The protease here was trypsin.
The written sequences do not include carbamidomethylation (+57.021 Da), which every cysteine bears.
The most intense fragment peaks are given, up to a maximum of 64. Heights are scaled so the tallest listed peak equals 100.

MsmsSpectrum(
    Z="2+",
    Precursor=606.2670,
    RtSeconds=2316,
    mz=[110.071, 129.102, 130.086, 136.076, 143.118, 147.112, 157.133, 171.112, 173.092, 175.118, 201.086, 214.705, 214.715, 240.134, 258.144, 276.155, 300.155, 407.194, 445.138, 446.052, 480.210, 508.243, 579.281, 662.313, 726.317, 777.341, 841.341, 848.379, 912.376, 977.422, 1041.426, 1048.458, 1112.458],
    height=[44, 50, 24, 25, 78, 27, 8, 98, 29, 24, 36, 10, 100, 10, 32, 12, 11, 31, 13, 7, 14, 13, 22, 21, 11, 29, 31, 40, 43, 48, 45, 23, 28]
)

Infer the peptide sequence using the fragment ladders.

For precursor m/z 606.2670 and charge 2+: neutral mass 1210.519 Da.

Starting from water plus a proton (19.018), the y series reads from the C-terminus:
y1 147.112: +128.094 = K
y2 276.155: +129.043 = E
y3 407.194: +131.039 = M
y4 508.243: +101.049 = T
y5 579.281: +71.038 = A
y6 726.317: +147.036 = M(+15.99)
y7 841.341: +115.024 = D
y8 912.376: +71.035 = A
y9 1041.426: +129.050 = E
y10 1112.458: +71.032 = A
Last y ion to whole peptide (MH+): 99.07 = V

Here is the b series, read from the N-terminus and starting from a proton (1.007):
b2 171.112: +170.105 = a gap (could be A + V, or G + L/I, in either order)
b3 300.155: +129.043 = E

This spectrum was matched to VAEADM[Oxidation]ATMEK, which has a computed mass of 1210.521 Da.

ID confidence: 99%
Ion assignments: {"147.112": "y(1) +K", "276.155": "y(2) +E", "407.194": "y(3) +M", "508.243": "y(4) +T", "579.281": "y(5) +A", "726.317": "y(6) +M[Oxidation]", "841.341": "y(7) +D", "912.376": "y(8) +A", "1041.426": "y(9) +E", "1112.458": "y(10) +A", "171.112": "b(2) +VA", "300.155": "b(3) +E", "129.102": "y(1)-H2O", "130.086": "y(1)-NH3", "258.144": "y(2)-H2O", "662.313": "y(6)-CH4SO", "777.341": "y(7)-CH4SO", "848.379": "y(8)-CH4SO", "977.422": "y(9)-CH4SO", "1048.458": "y(10)-CH4SO", "143.118": "a(2)", "173.092": "int. AT", "201.086": "int. AE"}